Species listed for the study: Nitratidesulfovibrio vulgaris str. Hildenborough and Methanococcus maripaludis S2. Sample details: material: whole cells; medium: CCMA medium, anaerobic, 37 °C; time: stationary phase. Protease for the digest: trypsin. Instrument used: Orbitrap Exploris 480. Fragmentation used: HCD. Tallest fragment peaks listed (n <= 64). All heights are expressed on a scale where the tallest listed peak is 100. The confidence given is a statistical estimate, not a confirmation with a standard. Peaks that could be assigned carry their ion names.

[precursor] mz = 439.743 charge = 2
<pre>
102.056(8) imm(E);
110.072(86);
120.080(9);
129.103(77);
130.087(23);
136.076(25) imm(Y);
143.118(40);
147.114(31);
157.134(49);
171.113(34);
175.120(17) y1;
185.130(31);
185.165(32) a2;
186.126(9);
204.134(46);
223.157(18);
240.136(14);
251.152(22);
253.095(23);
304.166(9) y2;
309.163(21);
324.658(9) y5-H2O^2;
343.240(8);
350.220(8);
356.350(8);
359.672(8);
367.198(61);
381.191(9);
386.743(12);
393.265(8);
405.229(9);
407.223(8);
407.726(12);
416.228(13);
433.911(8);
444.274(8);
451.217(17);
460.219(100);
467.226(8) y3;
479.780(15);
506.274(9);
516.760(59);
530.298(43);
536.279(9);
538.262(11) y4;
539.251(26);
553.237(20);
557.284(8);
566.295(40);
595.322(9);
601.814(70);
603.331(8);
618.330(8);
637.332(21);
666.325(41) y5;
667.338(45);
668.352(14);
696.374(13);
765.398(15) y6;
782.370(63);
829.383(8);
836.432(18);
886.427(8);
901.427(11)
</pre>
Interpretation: IVQAYER (confidence 0.90)
PTMs: none
Elemental formula: C39H63N11O12
Theoretical neutral mass: 877.4658 Da
Matched intensity: 11%
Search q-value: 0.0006
Protein: PhoH-like protein (DVU_1881, Q72AV9)
Position in protein: 323-329
Order not shown by the fragments: none